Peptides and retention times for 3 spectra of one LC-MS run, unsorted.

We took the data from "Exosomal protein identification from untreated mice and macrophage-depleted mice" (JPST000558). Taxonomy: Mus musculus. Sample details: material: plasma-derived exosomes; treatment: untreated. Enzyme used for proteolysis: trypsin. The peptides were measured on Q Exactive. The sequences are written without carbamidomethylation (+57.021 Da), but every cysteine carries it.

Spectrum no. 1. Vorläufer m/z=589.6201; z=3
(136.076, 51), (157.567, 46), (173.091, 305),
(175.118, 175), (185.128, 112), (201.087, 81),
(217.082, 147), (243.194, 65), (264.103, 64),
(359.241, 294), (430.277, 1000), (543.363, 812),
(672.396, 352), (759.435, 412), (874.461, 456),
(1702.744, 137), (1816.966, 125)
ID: AEFDTSEIDSEIAALR 99%
Annotated peaks:
* 173.091 = a2
* 175.118 = y1
* 185.128 = int(IA)
* 201.087 = b2
* 217.082 = int(DT)
* 359.241 = y3
* 430.277 = y4
* 543.363 = y5
* 672.396 = y6
* 759.435 = y7
* 874.461 = y8
Elution time: 60.6 minutes

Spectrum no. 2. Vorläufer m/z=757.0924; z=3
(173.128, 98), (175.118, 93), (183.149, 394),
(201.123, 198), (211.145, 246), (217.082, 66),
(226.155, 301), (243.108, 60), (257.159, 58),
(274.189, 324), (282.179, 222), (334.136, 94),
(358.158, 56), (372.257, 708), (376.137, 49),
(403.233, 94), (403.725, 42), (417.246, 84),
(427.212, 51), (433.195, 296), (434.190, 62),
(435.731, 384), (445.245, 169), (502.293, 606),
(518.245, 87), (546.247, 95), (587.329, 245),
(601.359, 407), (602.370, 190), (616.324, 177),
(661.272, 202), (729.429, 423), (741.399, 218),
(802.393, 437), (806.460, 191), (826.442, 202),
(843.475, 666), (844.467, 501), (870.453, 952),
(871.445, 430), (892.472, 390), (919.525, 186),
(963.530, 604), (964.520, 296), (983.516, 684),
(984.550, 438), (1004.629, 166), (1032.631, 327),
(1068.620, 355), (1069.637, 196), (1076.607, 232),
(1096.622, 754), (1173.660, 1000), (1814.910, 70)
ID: M(+15.99)LRPLNELLPLAYIEDPKK 99%
Annotated peaks:
* 183.149 = int(PL-CO)
* 211.145 = int(PL)
* 226.155 = int(PK)
* 372.257 = y3
* 427.212 = b7-NH3++
* 435.731 = b7++
* 445.245 = int(PLAY)
* 587.329 = y10++
* 616.324 = y5
* 729.429 = y6
* 741.399 = b6
* 806.460 = b7-CH4SO
* 870.453 = b7
* 892.472 = y7
* 963.530 = y8
* 983.516 = b8
* 1068.620 = a9
* 1076.607 = y9
* 1096.622 = b9
* 1173.660 = y10
Elution time: 57.6 minutes

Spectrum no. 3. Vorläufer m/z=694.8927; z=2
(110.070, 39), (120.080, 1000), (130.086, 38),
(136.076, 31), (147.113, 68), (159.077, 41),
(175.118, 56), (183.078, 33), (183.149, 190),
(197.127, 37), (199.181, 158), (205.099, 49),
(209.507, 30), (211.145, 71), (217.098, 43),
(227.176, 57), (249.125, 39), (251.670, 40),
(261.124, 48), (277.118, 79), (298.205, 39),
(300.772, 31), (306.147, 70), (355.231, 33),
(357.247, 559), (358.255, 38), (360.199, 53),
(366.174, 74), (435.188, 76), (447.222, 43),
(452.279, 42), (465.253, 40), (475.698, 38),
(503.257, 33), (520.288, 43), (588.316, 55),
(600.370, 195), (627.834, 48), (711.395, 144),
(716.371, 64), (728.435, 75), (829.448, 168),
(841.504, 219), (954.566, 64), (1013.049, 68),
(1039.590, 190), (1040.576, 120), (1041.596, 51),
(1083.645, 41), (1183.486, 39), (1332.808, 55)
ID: TGFELLQGSVPLK 99%
Annotated peaks:
* 120.080 = F immonium
* 130.086 = y1-NH3
* 147.113 = y1
* 159.077 = b2
* 183.149 = int(PL-CO)
* 197.127 = int(VP)
* 199.181 = int(LL-CO)
* 205.099 = int(GF)
* 211.145 = int(PL)
* 227.176 = int(LL)
* 249.125 = int(FE-CO)
* 277.118 = int(FE)
* 306.147 = b3
* 355.231 = int(LLQ)
* 357.247 = y3
* 435.188 = b4
* 447.222 = int(GFEL)
* 600.370 = y6
* 711.395 = y7-NH3
* 728.435 = y7
* 841.504 = y8
* 1083.645 = y10
Elution time: 52.7 minutes